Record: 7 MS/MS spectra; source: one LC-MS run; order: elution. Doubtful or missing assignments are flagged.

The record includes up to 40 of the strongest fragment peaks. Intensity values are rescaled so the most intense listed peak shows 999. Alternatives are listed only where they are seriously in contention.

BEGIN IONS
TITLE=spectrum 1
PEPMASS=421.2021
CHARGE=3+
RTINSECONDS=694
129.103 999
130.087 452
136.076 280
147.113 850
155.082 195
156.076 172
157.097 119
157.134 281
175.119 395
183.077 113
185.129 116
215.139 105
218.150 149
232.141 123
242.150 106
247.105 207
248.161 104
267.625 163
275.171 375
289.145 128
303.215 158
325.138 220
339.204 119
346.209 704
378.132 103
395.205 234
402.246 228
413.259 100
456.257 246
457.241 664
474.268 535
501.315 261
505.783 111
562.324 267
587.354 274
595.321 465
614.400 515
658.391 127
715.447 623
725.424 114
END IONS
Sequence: EEHRN[Deamidated]SLYGR [tentative]
Precursor neutral mass: 1260.584 Da
Peaks accounted for: 136.076: Imm-Y; 175.119: y1+; 232.141: y2+; 267.625: b4-H2O++; 325.138: b5-H2O++; 395.205: y3+; 595.321: y5+

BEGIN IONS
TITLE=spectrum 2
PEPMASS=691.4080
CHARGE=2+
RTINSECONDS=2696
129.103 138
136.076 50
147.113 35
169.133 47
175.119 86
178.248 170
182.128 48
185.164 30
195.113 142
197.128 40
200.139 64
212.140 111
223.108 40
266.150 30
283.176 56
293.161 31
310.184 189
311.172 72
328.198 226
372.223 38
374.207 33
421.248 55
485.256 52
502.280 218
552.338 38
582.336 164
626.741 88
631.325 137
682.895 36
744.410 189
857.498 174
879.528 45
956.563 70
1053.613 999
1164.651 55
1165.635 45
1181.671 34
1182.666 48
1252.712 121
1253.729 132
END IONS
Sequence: KAQPVLLEPVMR picked at isotope +1 [confident]
Molecular formula: C62H109N17O16S
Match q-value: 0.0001
Precursor neutral mass: 1380.801 Da (M+1 peak)
Peaks accounted for: 169.133: internal-PV-CO; 175.119: y1+; 182.128: b2-H2O+; 197.128: internal-PV; 200.139: b2+; 310.184: b3-H2O+; 311.172: b3-NH3+; 328.198: b3+; 485.256: y4-NH3+; 502.280: y4+; 552.338: internal-PVLLE; 582.336: y10-H2O++; 631.325: y5+; 744.410: y6+; 857.498: y7+; 879.528: b8+; 956.563: y8+; 1053.613: y9+; 1164.651: y10-NH3+; 1181.671: y10+; 1182.666: y10+ isotope; 1252.712: y11+

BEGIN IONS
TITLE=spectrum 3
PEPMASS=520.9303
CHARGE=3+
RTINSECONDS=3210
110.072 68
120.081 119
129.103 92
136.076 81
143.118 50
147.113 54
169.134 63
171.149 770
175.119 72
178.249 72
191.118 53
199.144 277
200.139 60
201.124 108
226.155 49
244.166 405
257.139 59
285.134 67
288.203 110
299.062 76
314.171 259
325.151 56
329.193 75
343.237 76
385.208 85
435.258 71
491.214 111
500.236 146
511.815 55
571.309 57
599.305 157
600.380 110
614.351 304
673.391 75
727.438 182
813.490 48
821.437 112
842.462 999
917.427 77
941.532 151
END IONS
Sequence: HFFLVGGCDGAKPGR [tentative]
Precursor neutral mass: 1559.769 Da
Peaks accounted for: 110.072: Imm-H; 120.081: Imm-F; 175.119: y1+; 257.139: a2+; 285.134: b2+; 329.193: y3+; 500.236: y11-NH3++; 917.427: y10+

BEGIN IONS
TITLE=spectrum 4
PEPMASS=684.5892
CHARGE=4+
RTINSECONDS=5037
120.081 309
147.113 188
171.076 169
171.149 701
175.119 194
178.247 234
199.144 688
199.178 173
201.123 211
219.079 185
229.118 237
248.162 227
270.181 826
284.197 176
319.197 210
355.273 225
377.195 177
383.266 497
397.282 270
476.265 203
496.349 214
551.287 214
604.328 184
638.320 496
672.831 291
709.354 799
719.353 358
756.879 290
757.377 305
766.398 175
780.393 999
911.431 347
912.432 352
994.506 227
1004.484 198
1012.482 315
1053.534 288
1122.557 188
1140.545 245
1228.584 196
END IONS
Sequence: VELIDSHAHLNDPAFAGDLDQVMAR picked at isotope +1 [fairly confident]
Molecular formula: C118H184N34O39S
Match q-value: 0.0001
Precursor neutral mass: 2734.328 Da (M+1 peak)
Peaks accounted for: 120.081: Imm-F; 175.119: y1+; 201.123: a2+; 229.118: b2+; 377.195: y3+; 476.265: y4+; 604.328: y5+; 638.320: y12-H2O++; 672.831: b12++; 719.353: y6+; 756.879: b14++; 757.377: b14++ isotope; 1004.484: y9+

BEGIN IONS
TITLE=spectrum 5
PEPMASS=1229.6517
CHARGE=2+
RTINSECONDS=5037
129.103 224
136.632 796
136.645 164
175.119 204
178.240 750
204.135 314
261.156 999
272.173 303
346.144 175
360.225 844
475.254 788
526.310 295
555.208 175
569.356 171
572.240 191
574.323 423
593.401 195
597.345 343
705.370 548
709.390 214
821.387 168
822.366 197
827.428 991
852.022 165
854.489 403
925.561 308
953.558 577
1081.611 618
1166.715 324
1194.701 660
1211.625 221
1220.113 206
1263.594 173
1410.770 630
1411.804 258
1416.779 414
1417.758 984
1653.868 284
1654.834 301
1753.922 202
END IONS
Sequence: RGNVVAGTVVQITDNEVMVDVGGK picked at isotope +1 [confident]
Molecular formula: C103H177N31O36S
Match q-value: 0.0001
Precursor neutral mass: 2457.289 Da (M+1 peak)
Peaks accounted for: 129.103: y1-H2O+; 204.135: y2+; 261.156: y3+; 346.144: internal-MVD; 360.225: y4+; 475.254: y5+; 526.310: b5+; 569.356: a6+; 574.323: y6+; 597.345: b6+; 705.370: y7+; 827.428: b16++; 854.489: b9+; 925.561: a10+; 953.558: b10+; 1081.611: b11+; 1194.701: b12+; 1263.594: y12+; 1410.770: b14+; 1653.868: b16+

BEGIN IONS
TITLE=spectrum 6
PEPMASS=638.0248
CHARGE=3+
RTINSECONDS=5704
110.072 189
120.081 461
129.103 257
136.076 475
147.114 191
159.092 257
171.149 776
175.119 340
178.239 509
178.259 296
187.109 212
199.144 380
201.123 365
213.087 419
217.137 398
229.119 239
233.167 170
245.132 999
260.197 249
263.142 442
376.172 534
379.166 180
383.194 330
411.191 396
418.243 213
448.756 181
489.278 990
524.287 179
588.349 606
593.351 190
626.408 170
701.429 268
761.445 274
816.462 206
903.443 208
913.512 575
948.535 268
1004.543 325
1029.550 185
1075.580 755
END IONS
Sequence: ISLNTAAVLDPDLVATAAR picked at isotope +1 [fairly confident]
Molecular formula: C83H143N23O28
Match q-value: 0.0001
Precursor neutral mass: 1911.053 Da (M+1 peak)
Peaks accounted for: 175.119: y1+; 201.123: b2+; 418.243: y4+; 489.278: y5+; 588.349: y6+; 701.429: y7+; 816.462: y8+; 913.512: y9+

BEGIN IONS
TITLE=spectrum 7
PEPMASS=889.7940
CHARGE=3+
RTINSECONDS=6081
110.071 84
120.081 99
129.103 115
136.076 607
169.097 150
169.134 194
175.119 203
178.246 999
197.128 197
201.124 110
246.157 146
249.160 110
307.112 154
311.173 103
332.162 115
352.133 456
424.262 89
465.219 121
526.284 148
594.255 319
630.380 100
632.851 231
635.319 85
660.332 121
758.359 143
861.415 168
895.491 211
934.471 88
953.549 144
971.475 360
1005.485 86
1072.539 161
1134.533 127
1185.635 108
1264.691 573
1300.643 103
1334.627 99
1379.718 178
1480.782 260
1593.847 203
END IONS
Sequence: GMYILGENPVLTDPDVSHVK[Acetyl]EALK [tentative]
Precursor neutral mass: 2666.360 Da
Peaks accounted for: 110.071: Imm-H; 129.103: y1-H2O+; 136.076: Imm-Y; 169.134: internal-PV-CO; 197.128: internal-PV; 311.173: internal-NPV; 352.133: b3+; 465.219: b4+; 526.284: internal-PVLTD; 630.380: y5+; 632.851: y11++; 635.319: b6+; 895.491: y16++; 953.549: y8+; 1264.691: y11+; 1379.718: y12+; 1480.782: y13+; 1593.847: y14+

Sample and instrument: The sample is from Moorella thermoacetica ATCC 39073. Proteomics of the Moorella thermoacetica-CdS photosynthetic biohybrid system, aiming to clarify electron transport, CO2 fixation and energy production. Recorded for this sample: strain: ATCC 39073. The enzyme used for digestion was trypsin. Mass spectrometer Orbitrap Fusion Lumos, fragmentation HCD.